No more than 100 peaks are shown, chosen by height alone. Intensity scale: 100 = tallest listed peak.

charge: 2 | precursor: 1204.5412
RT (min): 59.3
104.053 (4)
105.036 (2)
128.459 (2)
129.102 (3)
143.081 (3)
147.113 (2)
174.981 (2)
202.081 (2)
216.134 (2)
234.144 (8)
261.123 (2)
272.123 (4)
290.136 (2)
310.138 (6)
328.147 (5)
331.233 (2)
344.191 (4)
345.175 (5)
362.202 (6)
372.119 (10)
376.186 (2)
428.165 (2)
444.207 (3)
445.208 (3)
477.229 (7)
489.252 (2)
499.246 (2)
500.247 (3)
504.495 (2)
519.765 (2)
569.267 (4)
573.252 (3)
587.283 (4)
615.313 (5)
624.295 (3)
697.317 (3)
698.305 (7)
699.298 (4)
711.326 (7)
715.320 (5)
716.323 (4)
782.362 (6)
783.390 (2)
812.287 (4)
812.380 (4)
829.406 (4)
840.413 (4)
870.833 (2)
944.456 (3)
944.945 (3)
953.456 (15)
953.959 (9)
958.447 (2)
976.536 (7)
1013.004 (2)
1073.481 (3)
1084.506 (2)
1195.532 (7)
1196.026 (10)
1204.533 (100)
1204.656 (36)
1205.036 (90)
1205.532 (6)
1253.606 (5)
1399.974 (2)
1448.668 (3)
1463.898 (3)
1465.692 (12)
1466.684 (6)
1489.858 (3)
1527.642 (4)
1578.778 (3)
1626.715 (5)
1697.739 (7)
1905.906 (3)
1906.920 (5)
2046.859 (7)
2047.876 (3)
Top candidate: (pyro)-QEMMPETLPDRSEVASFDQSK (confidence 0.99)
Modifications: cyclisation to pyroglutamate on the N-terminus; Precursor mass error: +0.3 ppm; Bond coverage: 15 of 20; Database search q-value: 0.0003; From protein: Microtubule-associated protein futsch-like (LOC116298974, A0A6P8ICI1); Location: 267-287; Precursor neutral mass: 2407.068 Da
Interpreted peaks: immonium M (104.053), y1-H2O (129.102), y1 (147.113), y2-H2O (216.134), y2 (234.144), int(PET-H2O) (310.138), int(PET) (328.147), y3-H2O (344.191), y3-NH3 (345.175), y3 (362.202), b3 (372.119), y4 (477.229), y5 (624.295), y6 (711.326), y7 (782.362), b7-H2O (812.287), y15++ (840.413), y17-H2O++ (944.456), y17-NH3++ (944.945), y17++ (953.456), y17++ M+1 (953.959), y19++ (1084.506), precursor-H2O++ (1195.532), precursor-H2O++ M+1 (1196.026), precursor++ (1204.533), precursor++ M+1 (1205.036), precursor++ M+2 (1205.532), y11 (1253.606), y13-NH3 (1448.668), y13 (1465.692), y13 M+1 (1466.684), b13 (1527.642), y14 (1578.778), b14 (1626.715), b15 (1697.739), y17 (1905.906), y17 M+1 (1906.920), b18 (2046.859), b18 M+1 (2047.876)

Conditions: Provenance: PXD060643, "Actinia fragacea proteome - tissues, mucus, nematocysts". The biological source of the sample is Actinia fragacea. Conditions of this sample: extract: SDT buffer protein extract, trypsin digest. The digesting enzyme was trypsin. Measurements were performed with Q Exactive HF as the instrument.